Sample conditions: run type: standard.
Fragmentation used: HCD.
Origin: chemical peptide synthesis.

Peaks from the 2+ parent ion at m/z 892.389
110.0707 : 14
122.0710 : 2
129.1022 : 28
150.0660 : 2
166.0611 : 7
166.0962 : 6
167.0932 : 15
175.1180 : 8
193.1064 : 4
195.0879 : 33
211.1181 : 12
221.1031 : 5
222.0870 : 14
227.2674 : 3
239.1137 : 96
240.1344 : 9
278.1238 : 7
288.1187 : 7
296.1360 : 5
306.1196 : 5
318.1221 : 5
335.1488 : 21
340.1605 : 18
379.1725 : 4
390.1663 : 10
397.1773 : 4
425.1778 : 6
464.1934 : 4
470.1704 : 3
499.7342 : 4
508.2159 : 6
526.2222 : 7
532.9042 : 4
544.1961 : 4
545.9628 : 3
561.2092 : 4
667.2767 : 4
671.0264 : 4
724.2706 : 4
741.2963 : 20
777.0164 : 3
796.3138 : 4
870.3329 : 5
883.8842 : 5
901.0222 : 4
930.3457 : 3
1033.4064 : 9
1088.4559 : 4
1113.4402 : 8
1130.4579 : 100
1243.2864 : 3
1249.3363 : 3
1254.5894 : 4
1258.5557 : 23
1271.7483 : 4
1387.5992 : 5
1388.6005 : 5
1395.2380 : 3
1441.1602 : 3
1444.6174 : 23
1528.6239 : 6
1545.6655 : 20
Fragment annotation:
* 175.1180 = y1 +R
* 335.1488 = y2 +C[+57.0215]
* 464.1934 = y3 +E
* 741.2963 = y5 +YN
* 870.3329 = y6 +E
* 1033.4064 = y7 +Y
* 1130.4579 = y8 +P
* 1258.5557 = y9 +K
* 1387.5992 = y10 +E
* 1444.6174 = y11 +G
* 1545.6655 = y12 +T
* 239.1137 = b2 +TH
* 340.1605 = b3 +T
* 397.1773 = b4 +G
* 526.2222 = b5 +E
* 318.1221 = y2-NH3
* 561.2092 = y4-NH3
* 724.2706 = y5-NH3
* 1113.4402 = y8-NH3
* 1528.6239 = y12-NH3
* 221.1031 = b2-H2O
* 379.1725 = b4-H2O
* 508.2159 = b5-H2O
* 796.3138 = b13-H2O++
* 211.1181 = a2
* 883.8842 = p-NH3++
* 278.1238 = internal-HTG-H2O
* 288.1187 = internal-TGE
* 296.1360 = internal-HTG
* 390.1663 = internal-PYE
* 425.1778 = internal-HTGE
* 667.2767 = internal-PYEYN
* 110.0707 = imm H
* 1388.6005 = y10 isotope
First choice: THTGEKPYEYNEC[+57.0215]R
Estimated confidence: 0.99
Monoisotopic mass: 1782.7631 Da
Explained intensity: 72%
Residues whose order the peaks leave open: T1-H2, Y10-N11